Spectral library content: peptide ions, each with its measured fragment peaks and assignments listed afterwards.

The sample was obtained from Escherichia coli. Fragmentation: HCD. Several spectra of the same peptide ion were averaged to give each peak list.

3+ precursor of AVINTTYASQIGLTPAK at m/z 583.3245
[
124.469 (I=94)
124.478 (I=57)
124.481 (I=140)
124.486 (I=242)
124.492 (I=117)
124.497 (I=344)
124.502 (I=101)
124.509 (I=402)
124.512 (I=119)
124.518 (I=391)
124.522 (I=111)
124.527 (I=310)
124.531 (I=138)
124.538 (I=289)
124.544 (I=181)
124.558 (I=72)
124.564 (I=83)
129.066 (I=84)
129.102 (I=229) = y1-H2O+
130.086 (I=175) = y1-NH3+
136.076 (I=701) = Imm-Y
141.102 (I=90) = PA-CO internal
143.081 (I=135)
143.118 (I=604) = a2+
147.113 (I=353) = y1+
169.097 (I=103) = PA internal
169.133 (I=61)
173.128 (I=133)
175.119 (I=159)
183.113 (I=83)
185.092 (I=68)
185.165 (I=59)
187.144 (I=84)
197.128 (I=197)
198.087 (I=69)
199.180 (I=134)
200.139 (I=107) = y2-H2O+
201.123 (I=76) = y2-NH3+
207.113 (I=79)
218.150 (I=150) = y2+
226.118 (I=55)
228.134 (I=145) = IN internal
237.123 (I=64)
260.197 (I=60)
272.160 (I=62) = GLT internal
284.196 (I=88) = b3+
297.192 (I=64) = y3-H2O+
299.135 (I=54)
301.788 (I=280)
315.202 (I=999) = y3+
339.203 (I=70)
398.240 (I=62) = b4+
416.250 (I=240) = y4+
446.261 (I=54)
467.287 (I=62)
498.047 (I=82)
517.297 (I=127)
555.323 (I=72)
586.355 (I=789) = y6+
588.338 (I=78)
699.439 (I=337) = y7+
745.382 (I=91) = b7-H2O+
914.529 (I=93) = y9+
995.477 (I=55)
]
Chance of being right: 0.99

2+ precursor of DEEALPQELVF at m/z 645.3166
[
120.081 (I=523) = Imm-F
129.102 (I=22)
166.086 (I=420) = y1+
181.061 (I=74)
185.165 (I=58) = LV-CO internal
198.124 (I=58) = PQ-CO internal
199.072 (I=51)
201.087 (I=96) = EA internal
209.092 (I=29)
213.160 (I=43) = LV internal
215.139 (I=32) = EL-CO internal
217.082 (I=353) = a2+
226.119 (I=506) = PQ internal
227.066 (I=25) = b2-H2O+
229.118 (I=27)
241.082 (I=39) = EE-H2O internal
243.133 (I=53) = EL internal
245.077 (I=589) = b2+
258.109 (I=61) = QE internal
259.091 (I=31) = EE internal
265.155 (I=192) = y2+
300.155 (I=34)
312.119 (I=45) = EEA-H2O internal
313.140 (I=21)
327.166 (I=55)
330.129 (I=41) = EEA internal
336.663 (I=30)
338.135 (I=57)
342.202 (I=27) = ELV internal
355.161 (I=999) = PQE internal
356.109 (I=54) = b3-H2O+
358.123 (I=34)
371.193 (I=70) = QEL internal
372.189 (I=32)
374.119 (I=413) = b3+
392.179 (I=34)
411.187 (I=33)
427.146 (I=98) = b4-H2O+
429.199 (I=25)
440.251 (I=114)
442.182 (I=37)
445.156 (I=489) = b4+
451.219 (I=60)
469.250 (I=107)
470.189 (I=45)
513.220 (I=52)
530.246 (I=55) = a5+
539.324 (I=88)
540.230 (I=36) = b5-H2O+
550.289 (I=32)
558.241 (I=214) = b5+
567.314 (I=200) = PQELV internal
581.330 (I=30)
583.273 (I=56)
599.230 (I=22)
652.378 (I=22)
655.295 (I=22) = b6+
732.392 (I=92) = y6+
783.353 (I=42) = b7+
799.310 (I=28)
884.399 (I=32) = a8+
894.385 (I=29) = b8-H2O+
912.394 (I=161) = b8+
1025.479 (I=31) = b9+
]
Chance of being right: 0.99

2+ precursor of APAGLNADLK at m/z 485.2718
[
102.055 (I=145)
110.072 (I=124)
120.081 (I=550)
129.066 (I=116) = AG internal
129.102 (I=709) = y1-H2O+
130.087 (I=249) = y1-NH3+
134.993 (I=62)
136.076 (I=147)
141.102 (I=593) = a2+
143.118 (I=53) = GL-CO internal
147.113 (I=341) = y1+
155.082 (I=54)
158.092 (I=90)
169.097 (I=505) = b2+
171.077 (I=78)
171.113 (I=140) = GL internal
173.093 (I=74)
175.119 (I=184)
183.149 (I=105)
185.165 (I=147)
197.165 (I=65)
199.071 (I=66)
199.108 (I=90)
201.087 (I=75)
201.123 (I=81)
210.025 (I=234)
213.160 (I=66)
216.098 (I=173)
226.083 (I=110)
226.119 (I=93) = PAG internal
227.103 (I=82)
234.023 (I=71)
240.135 (I=120) = b3+
242.187 (I=65) = y2-H2O+
244.093 (I=90)
244.130 (I=53)
255.145 (I=81)
260.197 (I=492) = y2+
261.156 (I=91)
274.054 (I=130)
299.208 (I=244)
303.436 (I=111)
315.203 (I=167)
339.203 (I=65) = PAGL internal
375.224 (I=56) = y3+
379.195 (I=457)
412.292 (I=113)
414.237 (I=164)
446.262 (I=59) = y4+
449.753 (I=999) = y9++
468.283 (I=244)
513.340 (I=336)
531.287 (I=212)
542.258 (I=79)
560.304 (I=136) = y5+
612.409 (I=231)
639.310 (I=192)
673.388 (I=89) = y6+
710.345 (I=135) = b8+
730.409 (I=513) = y7+
757.386 (I=248)
759.477 (I=99)
801.445 (I=802) = y8+
898.500 (I=113) = y9+
]
Chance of being right: 0.99

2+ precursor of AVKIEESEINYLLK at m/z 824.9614
[
129.103 (I=999) = y1-H2O+
130.088 (I=39) = y1-NH3+
136.077 (I=82) = Imm-Y
143.119 (I=102) = a2+
147.114 (I=93) = y1+
159.078 (I=60)
171.114 (I=47) = b2+
175.120 (I=118)
185.130 (I=29)
197.166 (I=28)
199.182 (I=363)
212.105 (I=56)
216.100 (I=32)
227.177 (I=361)
230.115 (I=24)
242.188 (I=36) = y2-H2O+
254.152 (I=56)
260.199 (I=100) = y2+
272.162 (I=38)
298.215 (I=91)
299.210 (I=93) = b3+
325.190 (I=49)
343.200 (I=37)
361.201 (I=54)
367.237 (I=72)
369.252 (I=34)
373.284 (I=50) = y3+
384.300 (I=24) = a4+
385.251 (I=37)
394.284 (I=71) = b4-H2O+
412.295 (I=221) = b4+
536.348 (I=45) = y4+
541.339 (I=54) = b5+
588.294 (I=32)
605.323 (I=373)
650.392 (I=70) = y5+
670.384 (I=29) = b6+
731.404 (I=26) = y12-NH3++
734.369 (I=61)
739.913 (I=267) = y12++
763.478 (I=50) = y6+
816.457 (I=24) = parent-NH3++
848.413 (I=141)
892.521 (I=38) = y7+
960.436 (I=37)
977.453 (I=164)
979.561 (I=119) = y8+
1088.498 (I=42)
1105.513 (I=108)
1108.595 (I=140) = y9+
1113.586 (I=39) = b10+
1175.530 (I=36)
1192.547 (I=285)
1219.629 (I=63) = y10-H2O+
1237.639 (I=381) = y10+
1263.587 (I=119)
1276.651 (I=33) = b11+
1350.703 (I=314)
1351.676 (I=223)
1352.634 (I=60)
1404.639 (I=28)
1421.655 (I=167)
1422.658 (I=186)
1478.823 (I=38) = y12+
]
Chance of being right: 0.99